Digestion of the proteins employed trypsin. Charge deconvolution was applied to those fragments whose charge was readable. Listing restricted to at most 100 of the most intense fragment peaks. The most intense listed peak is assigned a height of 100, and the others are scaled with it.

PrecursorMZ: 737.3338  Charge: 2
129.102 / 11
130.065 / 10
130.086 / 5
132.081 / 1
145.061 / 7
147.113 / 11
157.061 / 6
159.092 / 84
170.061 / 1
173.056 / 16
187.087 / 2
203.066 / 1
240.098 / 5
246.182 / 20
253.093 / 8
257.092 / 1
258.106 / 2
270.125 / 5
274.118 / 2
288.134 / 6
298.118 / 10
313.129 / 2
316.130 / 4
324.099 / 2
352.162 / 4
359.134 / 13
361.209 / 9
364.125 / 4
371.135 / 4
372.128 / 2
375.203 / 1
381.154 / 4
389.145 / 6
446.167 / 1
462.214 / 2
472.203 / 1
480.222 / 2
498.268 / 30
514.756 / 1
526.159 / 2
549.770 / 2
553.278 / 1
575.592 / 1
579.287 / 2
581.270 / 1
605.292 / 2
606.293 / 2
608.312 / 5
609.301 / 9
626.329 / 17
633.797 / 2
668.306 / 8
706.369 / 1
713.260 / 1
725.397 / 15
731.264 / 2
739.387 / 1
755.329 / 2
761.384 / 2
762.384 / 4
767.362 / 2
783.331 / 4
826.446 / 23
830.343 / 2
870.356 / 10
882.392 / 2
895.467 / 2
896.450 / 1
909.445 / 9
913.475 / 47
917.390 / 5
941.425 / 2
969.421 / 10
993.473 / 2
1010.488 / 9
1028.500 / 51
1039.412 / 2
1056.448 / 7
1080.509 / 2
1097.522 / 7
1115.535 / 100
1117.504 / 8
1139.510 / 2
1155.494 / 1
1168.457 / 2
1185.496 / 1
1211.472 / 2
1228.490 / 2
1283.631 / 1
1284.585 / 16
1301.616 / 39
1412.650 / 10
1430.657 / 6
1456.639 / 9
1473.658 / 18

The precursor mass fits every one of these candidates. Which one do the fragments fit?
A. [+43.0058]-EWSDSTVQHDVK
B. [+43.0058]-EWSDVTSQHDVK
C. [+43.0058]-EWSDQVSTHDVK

A, i.e. [+43.0058]-EWSDSTVQHDVK. Matched b and y ions stand at 16 for A, 14 for B and 13 for C.

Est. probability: 90%
Identified fragments: y(1) 147.113 | y(2) 246.182 | y(3) 361.209 | y(4) 498.268 | y(5) 626.329 | y(6) 725.397 | y(7) 826.446 | y(8) 913.475 | y(9) 1028.500 | y(9)^2 514.756 | y(10) 1115.535 | y(11) 1301.616 | b(1) 173.056 | b(2) 359.134 | b(3) 446.167 | b(10) 1228.490 | y(1)-H2O 129.102 | y(1)-NH3 130.086 | y(5)-H2O 608.312 | y(5)-NH3 609.301 | y(8)-H2O 895.467 | y(8)-NH3 896.450 | y(9)-H2O 1010.488 | y(10)-H2O 1097.522 | y(11)-NH3 1284.585 | b(6)-H2O 731.264 | b(10)-NH3 1211.472 | a(1) 145.061 | precursor 1473.658 | internal-SD 203.066 | internal-HD 253.093 | internal-WS 274.118 | internal-HDV 352.162 | internal-WSD-H2O 371.135 | internal-QHD 381.154 | internal-WSD 389.145 | internal-VQHD 480.222 | immonium W 159.092